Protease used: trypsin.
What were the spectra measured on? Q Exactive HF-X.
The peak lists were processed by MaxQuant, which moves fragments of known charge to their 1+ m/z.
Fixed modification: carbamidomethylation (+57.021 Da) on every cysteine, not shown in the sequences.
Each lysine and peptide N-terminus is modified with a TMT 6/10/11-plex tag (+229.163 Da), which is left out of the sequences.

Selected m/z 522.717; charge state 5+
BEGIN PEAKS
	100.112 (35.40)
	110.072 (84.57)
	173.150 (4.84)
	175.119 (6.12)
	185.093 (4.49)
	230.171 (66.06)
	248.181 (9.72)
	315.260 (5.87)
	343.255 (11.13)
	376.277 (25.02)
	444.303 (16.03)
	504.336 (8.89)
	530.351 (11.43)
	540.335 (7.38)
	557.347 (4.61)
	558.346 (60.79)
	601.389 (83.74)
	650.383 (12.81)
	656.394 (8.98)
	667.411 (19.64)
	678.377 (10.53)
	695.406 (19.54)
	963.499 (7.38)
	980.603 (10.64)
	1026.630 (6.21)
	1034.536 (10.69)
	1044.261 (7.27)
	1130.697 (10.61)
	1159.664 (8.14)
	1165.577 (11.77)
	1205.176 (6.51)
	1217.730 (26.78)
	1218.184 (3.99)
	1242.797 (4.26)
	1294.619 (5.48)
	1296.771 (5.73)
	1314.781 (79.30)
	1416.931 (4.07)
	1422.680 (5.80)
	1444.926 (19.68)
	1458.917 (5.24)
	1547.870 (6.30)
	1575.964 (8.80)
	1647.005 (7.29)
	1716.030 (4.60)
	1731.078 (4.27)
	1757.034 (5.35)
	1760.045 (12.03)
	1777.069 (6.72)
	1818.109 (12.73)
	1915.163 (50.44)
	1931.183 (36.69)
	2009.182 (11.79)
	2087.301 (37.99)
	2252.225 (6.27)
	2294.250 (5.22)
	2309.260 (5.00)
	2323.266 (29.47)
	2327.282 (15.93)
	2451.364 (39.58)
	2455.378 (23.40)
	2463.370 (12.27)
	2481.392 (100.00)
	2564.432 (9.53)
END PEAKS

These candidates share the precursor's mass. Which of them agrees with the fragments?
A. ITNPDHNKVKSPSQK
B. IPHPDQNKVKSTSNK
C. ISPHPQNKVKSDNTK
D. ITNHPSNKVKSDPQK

Candidate D.

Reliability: 99%
Annotation:
* 110.072 = imm H
* 230.171 = whole tag
* 315.260 = a1
* 343.255 = b1
* 376.277 = y1
* 444.303 = b2
* 504.336 = y2
* 530.351 = a3
* 540.335 = b3-H2O
* 558.346 = b3
* 601.389 = y3
* 656.394 = int(PSNK)
* 667.411 = a4
* 678.377 = b4-NH3
* 695.406 = b4
* 1731.078 = y9
* 1818.109 = y10
* 1915.163 = y11
* 2009.182 = b12